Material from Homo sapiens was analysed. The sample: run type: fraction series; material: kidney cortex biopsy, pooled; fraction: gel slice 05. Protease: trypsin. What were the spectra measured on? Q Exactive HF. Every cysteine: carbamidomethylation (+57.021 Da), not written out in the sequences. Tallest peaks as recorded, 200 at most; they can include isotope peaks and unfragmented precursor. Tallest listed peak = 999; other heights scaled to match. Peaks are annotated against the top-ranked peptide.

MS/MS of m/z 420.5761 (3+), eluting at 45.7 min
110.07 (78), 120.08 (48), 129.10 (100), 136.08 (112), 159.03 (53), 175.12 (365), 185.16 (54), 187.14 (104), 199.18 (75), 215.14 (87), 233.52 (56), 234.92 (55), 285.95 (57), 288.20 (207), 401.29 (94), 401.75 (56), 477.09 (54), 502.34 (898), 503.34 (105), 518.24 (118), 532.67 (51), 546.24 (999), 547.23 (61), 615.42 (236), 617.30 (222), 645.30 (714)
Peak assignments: y1 +R 175.12; y2 +I 288.20; y3 +L 401.29; y4 +T 502.34; y5 +I 615.42; b4 546.24; b5 +V 645.30; a4 518.24; a5 617.30; int(IT-CO) 187.14; int(IT) 215.14; y4 13C 503.34; b4 13C 547.23
Candidate: MREEVITLIR
Certainty: 0.99
Elemental formula: C54H98N16O16S
Calculated monoisotopic mass: 1258.7067 Da
Precursor error: -0.2 ppm
Bonds covered: 6 of 9
Source protein: Ras GTPase-activating-like protein IQGAP1 (IQGAP1, P46940)
Position in protein: 892-901
Species: Homo sapiens
Neutral mass: 1258.706 Da